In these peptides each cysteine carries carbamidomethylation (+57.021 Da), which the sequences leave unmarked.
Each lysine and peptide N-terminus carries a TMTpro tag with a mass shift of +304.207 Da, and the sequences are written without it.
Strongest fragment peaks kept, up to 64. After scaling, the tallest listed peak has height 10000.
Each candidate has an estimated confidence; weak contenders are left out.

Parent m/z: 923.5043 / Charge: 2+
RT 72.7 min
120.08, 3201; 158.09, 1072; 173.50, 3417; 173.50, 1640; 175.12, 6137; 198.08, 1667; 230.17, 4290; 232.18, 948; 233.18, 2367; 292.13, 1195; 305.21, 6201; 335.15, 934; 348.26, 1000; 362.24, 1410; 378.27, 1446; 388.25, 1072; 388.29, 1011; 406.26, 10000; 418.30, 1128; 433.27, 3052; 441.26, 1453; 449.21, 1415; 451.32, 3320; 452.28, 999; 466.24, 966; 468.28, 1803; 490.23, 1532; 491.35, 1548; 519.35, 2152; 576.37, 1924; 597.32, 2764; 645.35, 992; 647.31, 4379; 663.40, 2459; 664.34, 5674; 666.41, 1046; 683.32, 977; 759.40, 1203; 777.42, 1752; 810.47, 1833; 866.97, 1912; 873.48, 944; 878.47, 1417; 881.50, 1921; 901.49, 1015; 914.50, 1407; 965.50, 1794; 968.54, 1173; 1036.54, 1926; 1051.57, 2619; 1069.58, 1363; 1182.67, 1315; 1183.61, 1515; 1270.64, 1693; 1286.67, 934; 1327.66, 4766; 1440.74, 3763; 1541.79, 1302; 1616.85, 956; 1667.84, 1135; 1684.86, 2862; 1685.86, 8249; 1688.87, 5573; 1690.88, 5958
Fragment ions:
y1	175.12
y3	466.24
y5	664.34
y6	777.42
y7	878.47
y8	965.50
y9	1036.54
y10	1183.61
y11	1270.64
y12	1327.66
y13	1440.74
b1	406.26
b2	519.35
b3	576.37
b4	663.40
b5	810.47
b6	881.50
b7	968.54
b8	1069.58
b9	1182.67
y1-NH3	158.09
y3-NH3	449.21
y5-NH3	647.31
b8-H2O	1051.57
a1	378.27
a2	491.35
p-H2O 2+	914.50
internal-YQ	292.13
internal-PTYQ	490.23
imm. F	120.08
tag ion	305.21
Putative IDs:
#1 TIGSFASTLPTYQR, high
Molecular formula: C77[13C]7H133N19[15N]2O25
Explained intensity: 54%
Bonds covered: 11 of 13
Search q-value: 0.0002
Measured neutral mass: 1844.994 Da
Order not shown by the fragments: P10-T11, Y12-Q13

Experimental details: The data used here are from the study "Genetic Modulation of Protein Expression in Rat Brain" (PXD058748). The sample was sourced from Rattus norvegicus. Sample conditions: material: whole brain. Digestion enzyme: trypsin. Tandem mass spectra were obtained on Orbitrap Fusion by means of HCD fragmentation.